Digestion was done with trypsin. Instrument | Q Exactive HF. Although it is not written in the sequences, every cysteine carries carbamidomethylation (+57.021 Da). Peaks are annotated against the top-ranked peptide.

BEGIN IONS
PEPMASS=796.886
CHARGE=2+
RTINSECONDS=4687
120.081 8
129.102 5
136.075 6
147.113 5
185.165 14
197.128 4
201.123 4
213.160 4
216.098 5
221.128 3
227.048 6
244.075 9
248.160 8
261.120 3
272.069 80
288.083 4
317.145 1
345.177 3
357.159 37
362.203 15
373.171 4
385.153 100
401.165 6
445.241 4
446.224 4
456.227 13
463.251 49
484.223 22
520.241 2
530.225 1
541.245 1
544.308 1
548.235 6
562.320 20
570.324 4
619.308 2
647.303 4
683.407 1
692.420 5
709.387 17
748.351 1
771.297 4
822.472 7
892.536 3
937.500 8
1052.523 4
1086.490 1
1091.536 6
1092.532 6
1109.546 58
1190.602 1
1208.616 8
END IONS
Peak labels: y1 = 147.11; y2 = 248.16; y3 = 362.20; y4 = 463.25; y5 = 562.32; y6 = 709.39; y7 = 822.47; y8 = 937.50; y9 = 1052.52; y10 = 1109.55; y11 = 1208.62; b2 = 272.07; b3 = 385.15; b4 = 484.22; b5 = 541.25; b7 = 771.30; y1-H2O = 129.10; y3-NH3 = 345.18; y4-H2O = 445.24; y4-NH3 = 446.22; y5-H2O = 544.31; y10-H2O = 1091.54; y11-H2O = 1190.60; a2 = 244.08; a3 = 357.16; a4 = 456.23; int. LV-CO = 185.17; int. VT = 201.12; int. LV = 213.16; int. TN = 216.10; int. GDD = 288.08; int. TNT = 317.15; int. GDDL = 401.17; Imm-F = 120.08; y10-H2O isotope = 1092.53
Match: CQ(-17.03)LVGDDLFVTNTK (75%)
Precursor neutral mass: 1591.757 Da